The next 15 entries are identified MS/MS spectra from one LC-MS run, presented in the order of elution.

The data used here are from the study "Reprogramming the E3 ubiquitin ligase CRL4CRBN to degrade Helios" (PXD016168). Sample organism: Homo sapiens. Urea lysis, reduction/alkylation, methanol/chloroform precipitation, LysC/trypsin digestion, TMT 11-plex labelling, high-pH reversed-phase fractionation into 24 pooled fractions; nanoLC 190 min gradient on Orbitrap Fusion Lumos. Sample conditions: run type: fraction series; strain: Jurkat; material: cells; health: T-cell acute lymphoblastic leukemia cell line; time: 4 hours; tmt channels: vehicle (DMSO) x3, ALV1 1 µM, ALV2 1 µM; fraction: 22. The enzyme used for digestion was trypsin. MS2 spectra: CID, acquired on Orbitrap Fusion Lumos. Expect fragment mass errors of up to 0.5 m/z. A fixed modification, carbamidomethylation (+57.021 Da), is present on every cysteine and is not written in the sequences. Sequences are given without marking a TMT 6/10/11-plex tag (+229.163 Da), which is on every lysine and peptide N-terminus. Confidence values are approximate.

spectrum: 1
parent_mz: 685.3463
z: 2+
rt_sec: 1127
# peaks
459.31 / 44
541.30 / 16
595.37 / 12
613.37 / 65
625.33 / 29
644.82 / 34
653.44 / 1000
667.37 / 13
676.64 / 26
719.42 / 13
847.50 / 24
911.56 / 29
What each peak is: 911.56 is y5, 459.31 is b2, 719.42 is b4, 847.50 is b5, 676.64 is precursor-H2O²⁺
Peptide: NDMEQM(+15.99)K (confidence 0.85)
Mods: oxidation on M6
Intensity explained: 10%
Bond coverage: 3 of 6
Organism: Homo sapiens
Order taken from the database: N1-D2, M3-E4, M6-K7

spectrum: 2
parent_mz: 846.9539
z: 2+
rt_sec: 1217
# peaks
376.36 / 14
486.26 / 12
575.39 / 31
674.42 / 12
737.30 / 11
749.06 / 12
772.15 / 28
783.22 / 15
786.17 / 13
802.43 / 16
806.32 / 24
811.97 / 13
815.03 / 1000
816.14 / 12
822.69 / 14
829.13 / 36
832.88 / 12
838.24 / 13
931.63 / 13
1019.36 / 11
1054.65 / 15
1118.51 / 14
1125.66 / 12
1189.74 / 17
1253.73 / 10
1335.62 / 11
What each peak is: 575.39 is y3, 674.42 is y4, 1118.51 is b7
Peptide: QQM(+15.99)EEQVAQK (confidence 0.90)
Mods: oxidation on M3
Intensity explained: 4%
Bond coverage: 2 of 9
Organism: Homo sapiens
Order taken from the database: Q1-Q6, A8-K10

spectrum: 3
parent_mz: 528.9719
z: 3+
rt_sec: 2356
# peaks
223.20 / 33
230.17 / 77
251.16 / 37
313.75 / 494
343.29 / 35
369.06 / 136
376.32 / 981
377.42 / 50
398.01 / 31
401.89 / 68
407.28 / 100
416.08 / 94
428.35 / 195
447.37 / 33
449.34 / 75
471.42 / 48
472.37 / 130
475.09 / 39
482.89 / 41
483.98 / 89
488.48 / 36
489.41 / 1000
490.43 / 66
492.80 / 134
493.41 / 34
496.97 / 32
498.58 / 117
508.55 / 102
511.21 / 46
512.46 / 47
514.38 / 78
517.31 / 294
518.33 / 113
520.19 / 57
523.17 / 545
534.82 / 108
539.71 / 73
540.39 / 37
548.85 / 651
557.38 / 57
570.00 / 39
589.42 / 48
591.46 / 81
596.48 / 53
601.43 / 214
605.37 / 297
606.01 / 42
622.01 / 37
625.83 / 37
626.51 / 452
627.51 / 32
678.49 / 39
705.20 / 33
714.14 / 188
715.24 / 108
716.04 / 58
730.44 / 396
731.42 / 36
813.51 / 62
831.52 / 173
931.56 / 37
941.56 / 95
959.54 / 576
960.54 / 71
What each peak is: 376.32 is y1, 489.41 is y2, 626.51 is y3, 313.75 is y3²⁺, 428.35 is y5²⁺, 492.80 is y6²⁺, 557.38 is y7²⁺, 622.01 is y8²⁺, 343.29 is b1, 472.37 is b2, 601.43 is b3, 730.44 is b4, 831.52 is b5, 416.08 is b5²⁺, 959.54 is b6, 548.85 is b7²⁺, 605.37 is b8²⁺, 483.98 is y6-H2O²⁺, 813.51 is b5-H2O, 407.28 is b5-H2O²⁺, 941.56 is b6-H2O, 523.17 is precursor-H2O³⁺, 377.42 is y1 13C, 490.43 is y2 13C, 627.51 is y3 13C, 731.42 is b4 13C, 960.54 is b6 13C
Peptide: IEEETQHLK (confidence 0.99)
Mods: only the fixed ones
Intensity explained: 73%
Bond coverage: 8 of 8
Organism: Homo sapiens
Order taken from the database: none

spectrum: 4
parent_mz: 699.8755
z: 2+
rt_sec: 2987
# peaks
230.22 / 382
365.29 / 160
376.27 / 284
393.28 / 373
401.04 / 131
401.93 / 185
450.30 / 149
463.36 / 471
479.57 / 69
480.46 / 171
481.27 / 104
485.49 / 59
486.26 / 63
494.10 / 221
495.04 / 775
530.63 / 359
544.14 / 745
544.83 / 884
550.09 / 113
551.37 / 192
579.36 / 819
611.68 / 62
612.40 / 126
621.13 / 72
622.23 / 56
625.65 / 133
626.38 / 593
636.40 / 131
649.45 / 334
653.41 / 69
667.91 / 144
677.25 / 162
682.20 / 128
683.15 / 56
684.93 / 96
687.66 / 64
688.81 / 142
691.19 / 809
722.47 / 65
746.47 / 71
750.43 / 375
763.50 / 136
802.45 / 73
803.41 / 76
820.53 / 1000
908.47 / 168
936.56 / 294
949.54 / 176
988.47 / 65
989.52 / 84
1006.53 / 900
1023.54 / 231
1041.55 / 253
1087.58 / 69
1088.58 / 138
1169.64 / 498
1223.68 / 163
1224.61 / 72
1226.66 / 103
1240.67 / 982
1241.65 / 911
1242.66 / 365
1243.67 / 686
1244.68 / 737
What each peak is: 376.27 is y1, 463.36 is y2, 649.45 is y3, 763.50 is y4, 820.53 is y5, 949.54 is y6, 1006.53 is y7, 393.28 is b1, 450.30 is b2, 579.36 is b3, 636.40 is b4, 750.43 is b5, 936.56 is b6, 1023.54 is b7, 746.47 is y4-NH3, 802.45 is y5-H2O, 803.41 is y5-NH3, 401.93 is y5-H2O²⁺, 988.47 is y7-H2O, 989.52 is y7-NH3, 365.29 is a1, 551.37 is a3, 722.47 is a5, 908.47 is a6, 691.19 is precursor-H2O²⁺
Peptide: YGEGNWSK (confidence 0.99)
Mods: only the fixed ones
Intensity explained: 41%
Bond coverage: 7 of 7
Organism: Homo sapiens
Order taken from the database: none

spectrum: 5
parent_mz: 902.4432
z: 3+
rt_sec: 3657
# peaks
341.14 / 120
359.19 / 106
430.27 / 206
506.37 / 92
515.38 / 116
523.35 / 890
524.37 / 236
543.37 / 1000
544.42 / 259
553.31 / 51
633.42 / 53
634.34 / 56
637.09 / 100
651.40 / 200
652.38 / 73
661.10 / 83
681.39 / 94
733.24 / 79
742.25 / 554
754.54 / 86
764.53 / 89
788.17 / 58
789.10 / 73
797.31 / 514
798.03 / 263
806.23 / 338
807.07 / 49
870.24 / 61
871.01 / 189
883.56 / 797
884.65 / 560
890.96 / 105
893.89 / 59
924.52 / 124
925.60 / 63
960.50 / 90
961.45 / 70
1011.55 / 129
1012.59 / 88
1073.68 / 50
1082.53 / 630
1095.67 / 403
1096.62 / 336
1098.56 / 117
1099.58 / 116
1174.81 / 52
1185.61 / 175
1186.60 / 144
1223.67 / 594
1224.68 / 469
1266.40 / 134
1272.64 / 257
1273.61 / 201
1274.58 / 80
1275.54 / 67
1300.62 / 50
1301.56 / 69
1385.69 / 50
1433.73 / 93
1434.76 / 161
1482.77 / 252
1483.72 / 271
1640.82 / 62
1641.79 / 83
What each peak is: 523.35 is y4, 651.40 is y5, 764.53 is y6, 924.52 is y7, 1011.55 is y8, 1098.56 is y9, 1185.61 is y10, 1272.64 is y11, 637.09 is y11²⁺, 1385.69 is y12, 1482.77 is y13, 742.25 is y13²⁺, 806.23 is y14²⁺, 359.19 is b1, 430.27 is b2, 543.37 is b3, 754.54 is b6, 883.56 is b7, 1095.67 is b9, 1223.67 is b10, 661.10 is b11²⁺, 1433.73 is b12, 1266.40 is b22²⁺, 633.42 is y5-H2O, 634.34 is y5-NH3, 515.38 is a3, 506.37 is y8²⁺ or y4-NH3, 524.37 is y4 13C, 544.42 is b3 13C, 652.38 is y5 13C, 884.65 is b7 13C, 925.60 is y7 13C, 1012.59 is y8 13C, 1096.62 is b9 13C, 1186.60 is y10 13C, 1224.68 is b10 13C, 1273.61 is y11 13C, 1483.72 is y13 13C
Peptide: EAIPGGEPDQPLSSSSCLQPNHR (confidence 0.99)
Mods: only the fixed ones
Intensity explained: 75%
Bond coverage: 17 of 22
Organism: Homo sapiens
Order taken from the database: P4-G6, P8-D9, P20-H22

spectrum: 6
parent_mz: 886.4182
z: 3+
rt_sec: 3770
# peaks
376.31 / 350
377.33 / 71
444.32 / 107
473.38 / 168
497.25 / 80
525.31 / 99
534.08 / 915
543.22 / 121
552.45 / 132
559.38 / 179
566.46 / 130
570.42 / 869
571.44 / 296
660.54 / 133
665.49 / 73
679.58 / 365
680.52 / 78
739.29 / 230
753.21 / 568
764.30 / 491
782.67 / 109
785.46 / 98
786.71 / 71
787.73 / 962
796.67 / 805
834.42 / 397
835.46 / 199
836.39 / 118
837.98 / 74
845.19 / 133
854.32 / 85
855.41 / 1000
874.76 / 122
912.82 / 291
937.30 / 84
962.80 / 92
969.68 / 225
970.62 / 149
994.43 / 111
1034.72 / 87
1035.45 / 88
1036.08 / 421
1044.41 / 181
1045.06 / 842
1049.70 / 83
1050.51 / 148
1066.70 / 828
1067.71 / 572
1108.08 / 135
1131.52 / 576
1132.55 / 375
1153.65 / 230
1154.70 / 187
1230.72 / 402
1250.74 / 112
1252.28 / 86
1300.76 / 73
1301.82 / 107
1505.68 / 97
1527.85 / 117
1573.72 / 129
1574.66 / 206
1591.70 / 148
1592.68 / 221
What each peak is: 376.31 is y1, 473.38 is y2, 570.42 is y3, 785.46 is y5, 969.68 is y7, 1066.70 is y8, 534.08 is y8²⁺, 1153.65 is y9, 1300.76 is y10, 764.30 is y12²⁺, 912.82 is y14²⁺, 444.32 is b2, 559.38 is b3, 834.42 is b5, 994.43 is b6, 1131.52 is b7, 566.46 is b7²⁺, 679.58 is b9²⁺, 753.21 is b10²⁺, 1591.70 is b11, 796.67 is b11²⁺, 845.19 is b12²⁺, 937.30 is b14²⁺, 1044.41 is b16²⁺, 552.45 is y3-H2O, 1573.72 is b11-H2O, 1035.45 is b16-H2O²⁺, 1049.70 is y8-NH3 or y16²⁺, 377.33 is y1 13C, 571.44 is y3 13C, 835.46 is b5 13C, 970.62 is y7 13C, 1067.71 is y8 13C, 1132.55 is b7 13C, 1154.70 is y9 13C
Peptide: VDDCDCHPEFSPPSSQPPK (confidence 0.99)
Mods: only the fixed ones
Intensity explained: 62%
Bond coverage: 13 of 18
Organism: Homo sapiens
Order taken from the database: V1-D2, C4-D5, P8-E9, P13-S14, S15-Q16

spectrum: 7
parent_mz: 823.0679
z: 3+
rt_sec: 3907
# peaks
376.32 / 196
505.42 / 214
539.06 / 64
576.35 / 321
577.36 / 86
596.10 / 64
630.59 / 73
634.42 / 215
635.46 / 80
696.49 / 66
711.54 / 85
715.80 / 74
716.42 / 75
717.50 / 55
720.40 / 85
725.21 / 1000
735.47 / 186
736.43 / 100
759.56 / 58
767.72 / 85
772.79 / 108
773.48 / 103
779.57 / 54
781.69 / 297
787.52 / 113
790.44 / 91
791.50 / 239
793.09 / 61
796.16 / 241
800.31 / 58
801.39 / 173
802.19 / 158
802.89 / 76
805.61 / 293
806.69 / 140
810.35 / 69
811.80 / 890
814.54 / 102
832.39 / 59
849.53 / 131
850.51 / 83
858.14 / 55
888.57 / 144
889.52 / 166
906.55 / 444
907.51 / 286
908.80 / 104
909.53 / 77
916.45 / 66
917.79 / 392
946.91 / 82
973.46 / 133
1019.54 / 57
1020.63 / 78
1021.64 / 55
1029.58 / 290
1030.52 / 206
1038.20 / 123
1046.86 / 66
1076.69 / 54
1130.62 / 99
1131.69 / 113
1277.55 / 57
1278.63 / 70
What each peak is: 376.32 is y1, 505.42 is y2, 634.42 is y3, 735.47 is y4, 849.53 is y5, 906.55 is y6, 1019.54 is y7, 1076.69 is y8, 539.06 is y8²⁺, 596.10 is y9²⁺, 946.91 is y15²⁺, 576.35 is b3, 801.39 is b5, 916.45 is b6, 1029.58 is b7, 1130.62 is b8, 1277.55 is b9, 696.49 is b10²⁺, 725.21 is b11²⁺, 781.69 is b12²⁺, 917.79 is b15²⁺, 888.57 is y6-H2O, 858.14 is b14-H2O²⁺, 773.48 is a5, 577.36 is b3 13C, 635.46 is y3 13C, 736.43 is y4 13C, 850.51 is y5 13C, 907.51 is y6 13C, 1030.52 is b7 13C
Peptide: CGEPQDLTM(+15.99)NGLGNTEEK (confidence 0.99)
Mods: oxidation on M9
Intensity explained: 56%
Bond coverage: 14 of 17
Organism: Homo sapiens
Order taken from the database: C1-E3, P4-Q5

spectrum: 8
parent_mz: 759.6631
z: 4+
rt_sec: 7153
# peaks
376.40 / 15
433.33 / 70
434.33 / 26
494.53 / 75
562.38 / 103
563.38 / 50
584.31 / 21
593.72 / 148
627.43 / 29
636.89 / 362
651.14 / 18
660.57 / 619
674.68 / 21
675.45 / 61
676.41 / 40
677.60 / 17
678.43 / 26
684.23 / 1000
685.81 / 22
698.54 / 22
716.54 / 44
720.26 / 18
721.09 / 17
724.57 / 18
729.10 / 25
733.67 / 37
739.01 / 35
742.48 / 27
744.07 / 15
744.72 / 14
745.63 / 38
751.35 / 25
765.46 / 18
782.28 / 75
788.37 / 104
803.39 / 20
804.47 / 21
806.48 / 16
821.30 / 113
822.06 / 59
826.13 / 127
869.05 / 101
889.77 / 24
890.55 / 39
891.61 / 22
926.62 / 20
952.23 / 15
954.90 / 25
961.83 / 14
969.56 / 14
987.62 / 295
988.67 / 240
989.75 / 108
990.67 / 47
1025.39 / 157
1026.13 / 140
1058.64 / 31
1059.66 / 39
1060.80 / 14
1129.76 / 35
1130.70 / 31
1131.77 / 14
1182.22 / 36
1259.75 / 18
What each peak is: 433.33 is y2, 562.38 is y3, 675.45 is y4, 890.55 is y6, 987.62 is y7, 1058.64 is y8, 1129.76 is y9, 698.54 is y11²⁺, 729.10 is b11²⁺, 821.30 is b13²⁺, 593.72 is b14³⁺, 1025.39 is b17²⁺, 584.31 is a3, 434.33 is y2 13C, 563.38 is y3 13C, 891.61 is y6 13C, 1130.70 is y9 13C
Peptide: ERPQPVQAFSSALHEAAPSQLEGK (confidence 0.99)
Mods: only the fixed ones
Intensity explained: 25%
Bond coverage: 10 of 23
Organism: Homo sapiens
Order taken from the database: E1-S11, A12-L13, S19-Q20, G23-K24

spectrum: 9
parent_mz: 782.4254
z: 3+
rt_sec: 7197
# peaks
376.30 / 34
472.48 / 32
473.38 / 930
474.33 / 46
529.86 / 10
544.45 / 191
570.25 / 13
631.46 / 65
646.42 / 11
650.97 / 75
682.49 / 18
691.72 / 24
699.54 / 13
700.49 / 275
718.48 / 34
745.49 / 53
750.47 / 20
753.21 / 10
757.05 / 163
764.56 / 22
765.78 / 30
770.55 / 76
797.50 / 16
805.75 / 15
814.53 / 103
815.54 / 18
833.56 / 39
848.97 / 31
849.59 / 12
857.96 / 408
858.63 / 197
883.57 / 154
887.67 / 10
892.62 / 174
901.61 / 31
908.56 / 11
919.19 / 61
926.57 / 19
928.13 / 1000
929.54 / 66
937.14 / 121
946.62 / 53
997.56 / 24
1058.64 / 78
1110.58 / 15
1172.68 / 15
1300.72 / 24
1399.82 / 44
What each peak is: 376.30 is y1, 473.38 is y2, 544.45 is y3, 631.46 is y4, 718.48 is y5, 833.56 is y6, 946.62 is y7, 646.42 is b4, 745.49 is b5, 858.63 is b6, 1058.64 is b8, 1172.68 is b9, 1300.72 is b10, 650.97 is b10²⁺, 1399.82 is b11, 757.05 is b12²⁺, 814.53 is b13²⁺, 857.96 is b14²⁺, 937.14 is b16²⁺, 848.97 is b14-H2O²⁺, 892.62 is b15-H2O²⁺, 928.13 is b16-H2O²⁺, 700.49 is b11²⁺ or y5-H2O, 474.33 is y2 13C
Peptide: TEADVLAENQVLDSSAPK (confidence 0.99)
Mods: only the fixed ones
Intensity explained: 85%
Bond coverage: 13 of 17
Organism: Homo sapiens
Order taken from the database: T1-D4, A7-E8

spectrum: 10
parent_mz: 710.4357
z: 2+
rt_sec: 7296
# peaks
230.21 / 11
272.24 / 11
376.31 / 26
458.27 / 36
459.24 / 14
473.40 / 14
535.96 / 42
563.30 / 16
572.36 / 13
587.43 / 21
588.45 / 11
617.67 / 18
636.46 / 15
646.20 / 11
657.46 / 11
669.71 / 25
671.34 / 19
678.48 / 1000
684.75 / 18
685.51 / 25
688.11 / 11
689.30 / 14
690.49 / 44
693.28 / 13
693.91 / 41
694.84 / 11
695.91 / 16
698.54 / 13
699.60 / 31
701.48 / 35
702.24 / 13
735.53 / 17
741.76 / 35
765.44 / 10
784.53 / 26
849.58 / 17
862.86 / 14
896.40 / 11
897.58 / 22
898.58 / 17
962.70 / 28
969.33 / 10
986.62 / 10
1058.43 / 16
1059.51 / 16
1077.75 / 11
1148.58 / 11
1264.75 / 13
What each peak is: 376.31 is y1, 636.46 is y3, 962.70 is y6, 458.27 is b2, 685.51 is b4, 784.53 is b5, 897.58 is b6, 701.48 is precursor-H2O²⁺, 459.24 is b2 13C
Peptide: IDNIVLM(+15.99)K (confidence 0.90)
Mods: oxidation on M7
Intensity explained: 12%
Bond coverage: 5 of 7
Organism: Homo sapiens
Order taken from the database: I1-D2, N3-I4

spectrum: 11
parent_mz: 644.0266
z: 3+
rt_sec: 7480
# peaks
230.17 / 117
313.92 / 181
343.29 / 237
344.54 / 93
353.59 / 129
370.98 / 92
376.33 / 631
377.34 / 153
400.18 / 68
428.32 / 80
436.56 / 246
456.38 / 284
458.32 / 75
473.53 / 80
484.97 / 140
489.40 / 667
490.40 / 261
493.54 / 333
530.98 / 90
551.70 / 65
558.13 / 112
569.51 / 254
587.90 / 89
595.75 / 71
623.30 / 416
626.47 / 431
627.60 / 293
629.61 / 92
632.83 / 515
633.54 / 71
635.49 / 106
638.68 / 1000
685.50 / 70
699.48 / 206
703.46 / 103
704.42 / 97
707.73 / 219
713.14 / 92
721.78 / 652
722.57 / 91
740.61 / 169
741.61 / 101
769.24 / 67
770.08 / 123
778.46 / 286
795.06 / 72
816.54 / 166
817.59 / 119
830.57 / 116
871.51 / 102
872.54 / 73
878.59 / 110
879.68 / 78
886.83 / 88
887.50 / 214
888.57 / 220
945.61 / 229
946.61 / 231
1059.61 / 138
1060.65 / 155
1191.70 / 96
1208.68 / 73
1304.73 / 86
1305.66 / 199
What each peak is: 376.33 is y1, 489.40 is y2, 626.47 is y3, 313.92 is y3²⁺, 740.61 is y4, 370.98 is y4²⁺, 871.51 is y5, 436.56 is y5²⁺, 493.54 is y6²⁺, 558.13 is y7²⁺, 343.29 is b1, 703.46 is b4, 816.54 is b5, 945.61 is b6, 473.53 is b6²⁺, 1059.61 is b7, 595.75 is b8²⁺, 1304.73 is b9, 721.78 is b10²⁺, 685.50 is b4-H2O, 377.34 is y1 13C, 490.40 is y2 13C, 741.61 is y4 13C, 872.54 is y5 13C
Peptide: LQMTIENMNHLK (confidence 0.99)
Mods: only the fixed ones
Intensity explained: 44%
Bond coverage: 9 of 11
Organism: Homo sapiens
Order taken from the database: Q2-T4

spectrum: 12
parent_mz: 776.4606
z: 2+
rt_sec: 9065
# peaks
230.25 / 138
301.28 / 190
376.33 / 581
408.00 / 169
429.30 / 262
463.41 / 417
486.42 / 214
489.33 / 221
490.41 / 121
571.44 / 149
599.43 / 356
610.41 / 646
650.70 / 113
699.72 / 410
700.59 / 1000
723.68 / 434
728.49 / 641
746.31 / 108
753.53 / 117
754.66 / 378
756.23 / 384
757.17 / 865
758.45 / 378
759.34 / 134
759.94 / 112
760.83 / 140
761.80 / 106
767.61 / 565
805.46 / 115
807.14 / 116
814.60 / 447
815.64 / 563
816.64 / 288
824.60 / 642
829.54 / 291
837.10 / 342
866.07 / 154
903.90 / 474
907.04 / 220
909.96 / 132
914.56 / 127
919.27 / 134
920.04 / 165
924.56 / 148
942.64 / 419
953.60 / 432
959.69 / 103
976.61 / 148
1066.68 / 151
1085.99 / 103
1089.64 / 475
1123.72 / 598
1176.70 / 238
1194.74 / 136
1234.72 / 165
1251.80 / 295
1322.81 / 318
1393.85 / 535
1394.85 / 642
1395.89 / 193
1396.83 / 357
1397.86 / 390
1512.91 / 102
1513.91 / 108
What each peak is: 376.33 is y1, 463.41 is y2, 610.41 is y3, 723.68 is y4, 824.60 is y5, 953.60 is y6, 1066.68 is y7, 1123.72 is y8, 1251.80 is y9, 301.28 is b1, 429.30 is b2, 486.42 is b3, 599.43 is b4, 728.49 is b5, 829.54 is b6, 942.64 is b7, 1089.64 is b8, 1176.70 is b9, 1234.72 is y9-NH3, 924.56 is b7-H2O, 571.44 is a4, 914.56 is a7, 767.61 is precursor-H2O²⁺
Peptide: AQGLETLFSK (confidence 0.99)
Mods: only the fixed ones
Intensity explained: 43%
Bond coverage: 9 of 9
Organism: Homo sapiens
Order taken from the database: none

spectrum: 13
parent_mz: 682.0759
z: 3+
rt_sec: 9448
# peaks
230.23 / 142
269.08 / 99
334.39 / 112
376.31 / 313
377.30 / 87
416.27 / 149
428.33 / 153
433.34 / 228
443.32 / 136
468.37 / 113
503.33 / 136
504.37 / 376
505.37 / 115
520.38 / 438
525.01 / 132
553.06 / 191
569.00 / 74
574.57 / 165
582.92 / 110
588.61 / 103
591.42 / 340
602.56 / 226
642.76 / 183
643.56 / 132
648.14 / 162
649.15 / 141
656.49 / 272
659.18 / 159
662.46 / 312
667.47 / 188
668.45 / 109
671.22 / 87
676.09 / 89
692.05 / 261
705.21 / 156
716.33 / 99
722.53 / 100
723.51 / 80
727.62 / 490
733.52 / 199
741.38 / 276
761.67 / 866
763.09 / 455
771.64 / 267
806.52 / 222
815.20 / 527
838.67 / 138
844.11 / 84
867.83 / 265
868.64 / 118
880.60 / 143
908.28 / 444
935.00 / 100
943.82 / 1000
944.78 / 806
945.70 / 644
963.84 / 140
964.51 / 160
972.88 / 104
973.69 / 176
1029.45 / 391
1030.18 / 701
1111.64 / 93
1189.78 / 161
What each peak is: 376.31 is y1, 433.34 is y2, 520.38 is y3, 591.42 is y4, 662.46 is y5, 733.52 is y6, 880.60 is y7, 1189.78 is y10, 771.64 is y13²⁺, 815.20 is y14²⁺, 416.27 is b1, 503.33 is b2, 428.33 is b5²⁺, 582.92 is b8²⁺, 656.49 is b9²⁺, 692.05 is b10²⁺, 727.62 is b11²⁺, 763.09 is b12²⁺, 676.09 is precursor-H2O³⁺, 377.30 is y1 13C
Peptide: WSPVRPLVFAAASGK (confidence 0.99)
Mods: only the fixed ones
Intensity explained: 33%
Bond coverage: 10 of 14
Organism: Homo sapiens
Order taken from the database: P3-R5, P6-V8

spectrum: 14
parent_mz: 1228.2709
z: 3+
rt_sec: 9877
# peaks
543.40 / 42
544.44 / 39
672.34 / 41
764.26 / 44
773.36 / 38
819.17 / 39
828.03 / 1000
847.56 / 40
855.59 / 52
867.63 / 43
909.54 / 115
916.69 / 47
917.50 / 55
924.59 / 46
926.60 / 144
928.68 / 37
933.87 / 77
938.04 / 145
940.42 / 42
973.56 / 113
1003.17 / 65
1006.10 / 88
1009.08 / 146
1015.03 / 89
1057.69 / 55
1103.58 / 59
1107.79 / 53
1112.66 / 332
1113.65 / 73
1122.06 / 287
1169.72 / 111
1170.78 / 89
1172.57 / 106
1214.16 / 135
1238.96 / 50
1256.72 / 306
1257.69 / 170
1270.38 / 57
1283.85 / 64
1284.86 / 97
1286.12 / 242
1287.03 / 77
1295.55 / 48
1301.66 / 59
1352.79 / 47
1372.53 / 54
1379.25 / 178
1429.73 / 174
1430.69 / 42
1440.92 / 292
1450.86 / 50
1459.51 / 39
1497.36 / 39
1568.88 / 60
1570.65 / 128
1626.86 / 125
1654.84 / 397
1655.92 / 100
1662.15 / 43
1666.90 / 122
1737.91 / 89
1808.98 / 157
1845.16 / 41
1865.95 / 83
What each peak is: 672.34 is y6, 928.68 is y8, 1057.69 is y9, 1172.57 is y10, 1301.66 is y11, 1429.73 is y13, 1654.84 is y16, 828.03 is y16²⁺, 938.04 is y18²⁺, 973.56 is y19²⁺, 1009.08 is y20²⁺, 1122.06 is y22²⁺, 1214.16 is y24²⁺, 1286.12 is y26²⁺, 1379.25 is y27²⁺, 543.40 is b3, 855.59 is b6, 926.60 is b7, 1112.66 is b8, 1169.72 is b9, 1256.72 is b10, 1440.92 is b12, 1666.90 is b14, 1737.91 is b15, 1808.98 is b16, 1865.95 is b17, 1015.03 is b18²⁺, 1626.86 is b30²⁺, 924.59 is b17-H2O²⁺, 1006.10 is b18-H2O²⁺, 1497.36 is b28-H2O²⁺, 909.54 is y17²⁺ or b7-NH3, 1570.65 is y31²⁺ or b29²⁺, 1113.65 is b8 13C, 1170.78 is b9 13C, 1430.69 is y13 13C, 1655.92 is y16 13C
Peptide: LSLPNTAWGSPSPEAAGYPGAGAEDEQQQLAANR (confidence 0.99)
Mods: only the fixed ones
Intensity explained: 79%
Bond coverage: 19 of 33
Organism: Homo sapiens
Order taken from the database: L1-L3, P4-T6, P11-S12, P13-E14, P19-A21, G22-A23, Q29-L30, A31-R34

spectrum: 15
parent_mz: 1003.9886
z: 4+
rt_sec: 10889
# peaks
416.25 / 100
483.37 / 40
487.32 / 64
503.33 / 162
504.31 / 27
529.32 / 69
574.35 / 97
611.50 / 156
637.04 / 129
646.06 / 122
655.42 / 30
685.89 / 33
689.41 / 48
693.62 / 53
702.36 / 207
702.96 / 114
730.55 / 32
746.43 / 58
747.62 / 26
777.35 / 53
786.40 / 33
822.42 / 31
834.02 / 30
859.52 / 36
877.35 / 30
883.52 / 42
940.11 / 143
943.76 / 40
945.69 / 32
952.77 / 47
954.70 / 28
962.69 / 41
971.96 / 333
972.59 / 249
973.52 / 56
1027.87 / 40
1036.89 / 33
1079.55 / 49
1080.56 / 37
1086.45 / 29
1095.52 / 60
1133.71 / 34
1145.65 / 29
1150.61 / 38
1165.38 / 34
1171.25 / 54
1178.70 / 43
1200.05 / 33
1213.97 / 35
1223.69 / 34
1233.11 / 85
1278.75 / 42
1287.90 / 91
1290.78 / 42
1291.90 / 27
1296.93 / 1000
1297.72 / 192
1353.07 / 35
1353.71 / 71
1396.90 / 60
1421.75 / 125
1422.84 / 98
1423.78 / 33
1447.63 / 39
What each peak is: 416.25 is y4, 503.33 is y5, 689.41 is y7, 746.43 is y8, 877.35 is y9, 1079.55 is y11, 1150.61 is y12, 1296.93 is y27²⁺, 1353.07 is y28²⁺, 1396.90 is y29²⁺, 487.32 is b3, 574.35 is b4, 859.52 is b7, 611.50 is b10²⁺, 1421.75 is b12, 504.31 is y5 13C, 747.62 is y8 13C, 1080.56 is y11 13C, 1422.84 is b12 13C
Peptide: SAVSPSTFNTSIPTNAVSVVSSVDSAQASDMGGESPGSR (confidence 0.90)
Mods: only the fixed ones
Intensity explained: 42%
Bond coverage: 13 of 38
Organism: Homo sapiens
Order taken from the database: S1-V3, P5-T7, F8-T10, P13-Q27, S29-D30, G33-E34, P36-R39